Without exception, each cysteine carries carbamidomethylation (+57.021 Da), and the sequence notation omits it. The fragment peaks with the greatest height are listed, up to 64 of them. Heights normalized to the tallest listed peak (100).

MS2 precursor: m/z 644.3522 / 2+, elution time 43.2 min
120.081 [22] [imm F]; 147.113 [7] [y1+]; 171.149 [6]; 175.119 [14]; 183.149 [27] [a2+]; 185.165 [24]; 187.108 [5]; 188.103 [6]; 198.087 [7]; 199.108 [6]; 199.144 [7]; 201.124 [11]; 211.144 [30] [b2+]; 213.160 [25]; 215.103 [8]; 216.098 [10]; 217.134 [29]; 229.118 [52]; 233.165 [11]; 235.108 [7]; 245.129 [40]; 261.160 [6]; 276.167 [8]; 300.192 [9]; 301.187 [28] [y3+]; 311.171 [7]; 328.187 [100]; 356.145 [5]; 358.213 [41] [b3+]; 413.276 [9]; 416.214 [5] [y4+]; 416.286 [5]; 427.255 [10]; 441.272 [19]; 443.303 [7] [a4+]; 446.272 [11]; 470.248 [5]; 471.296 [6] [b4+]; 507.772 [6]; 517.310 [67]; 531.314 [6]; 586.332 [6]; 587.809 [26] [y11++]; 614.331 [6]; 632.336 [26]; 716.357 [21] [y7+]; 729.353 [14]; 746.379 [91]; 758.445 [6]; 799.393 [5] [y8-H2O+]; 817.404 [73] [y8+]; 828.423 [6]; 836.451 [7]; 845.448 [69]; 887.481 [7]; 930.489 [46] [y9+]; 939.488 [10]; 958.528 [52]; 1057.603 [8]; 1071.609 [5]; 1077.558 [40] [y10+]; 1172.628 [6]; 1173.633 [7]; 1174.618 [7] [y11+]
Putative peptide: LPFITATQDGPK
Est. probability: 99%
PTMs: none
Calculated monoisotopic mass: 1286.6871 Da
Share of listed intensity explained: 31%
Cleavages seen: 8 of 11
Source protein: Chaperone protein DnaK2 (dnaK2, P22358)
Measured neutral mass: 1286.690 Da
Termini: one end was not made by the enzyme

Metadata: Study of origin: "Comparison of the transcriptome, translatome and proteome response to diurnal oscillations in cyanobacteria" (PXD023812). Taxon: Synechocystis sp. PCC 6803 substr. GT-I. Sample conditions: strain: PCC 6803 substrain GT-I; material: cells; medium: BG-11; setting: turbidostat photobioreactor, artificial day-night light regime, 7% CO2. Digested with trypsin. Fragmentation was carried out by HCD, with Q Exactive HF as the instrument.